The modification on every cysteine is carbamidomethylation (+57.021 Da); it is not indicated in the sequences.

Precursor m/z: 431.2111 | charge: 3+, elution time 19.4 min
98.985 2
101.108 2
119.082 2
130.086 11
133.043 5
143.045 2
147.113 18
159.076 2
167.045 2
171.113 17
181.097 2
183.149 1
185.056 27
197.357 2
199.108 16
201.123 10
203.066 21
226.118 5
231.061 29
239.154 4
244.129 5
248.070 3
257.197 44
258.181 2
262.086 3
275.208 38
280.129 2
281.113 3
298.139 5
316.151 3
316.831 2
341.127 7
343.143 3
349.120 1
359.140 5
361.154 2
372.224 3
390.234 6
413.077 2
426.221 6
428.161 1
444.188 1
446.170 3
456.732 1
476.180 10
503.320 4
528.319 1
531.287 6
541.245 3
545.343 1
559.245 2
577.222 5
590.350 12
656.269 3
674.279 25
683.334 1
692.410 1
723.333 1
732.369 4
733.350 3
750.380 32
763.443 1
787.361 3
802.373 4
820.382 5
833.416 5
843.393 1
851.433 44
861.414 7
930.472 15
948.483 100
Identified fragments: 147.113 is y1, 275.208 is y2, 390.234 is y3, 503.320 is y4, 590.350 is y5, 750.380 is y6, 851.433 is y7, 426.221 is y7 2+, 948.483 is y8, 316.831 is y8 3+, 531.287 is y9 2+, 231.061 is b2, 130.086 is y1-NH3, 257.197 is y2-H2O, 258.181 is y2-NH3, 372.224 is y3-H2O, 732.369 is y6-H2O, 733.350 is y6-NH3, 833.416 is y7-H2O, 930.472 is y8-H2O, 203.066 is a2, 316.151 is a3, 171.113 is PT-CO internal, 181.097 is PT-H2O internal, 199.108 is PT internal, 201.123 is SL internal, 244.129 is DK internal, 248.070 is CS internal, 262.086 is TC internal, 341.127 is PTC-H2O internal, 343.143 is CSL-H2O internal, 349.120 is TCS internal, 359.140 is PTC internal, 361.154 is CSL internal, 446.170 is PTCS internal, 476.180 is CSLD internal, 674.279 is PTCSLD internal, 101.108 is imm. K, 133.043 is imm. C(cam)
Assignment: DDIPTCSLDKK
Confidence in the match: firm
Species: Sordaria macrospora | Order taken from the database: none

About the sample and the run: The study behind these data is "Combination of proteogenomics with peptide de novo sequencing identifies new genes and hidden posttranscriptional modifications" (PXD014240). Sample organism: Sordaria macrospora. Sample details: strain: R19027 (wild type); genotype: wild type; genome: PRJNA391581; material: mycelium; time: 7 days; medium: BMM liquid medium; method: trypsin digestion, pH 8. The protease used was trypsin.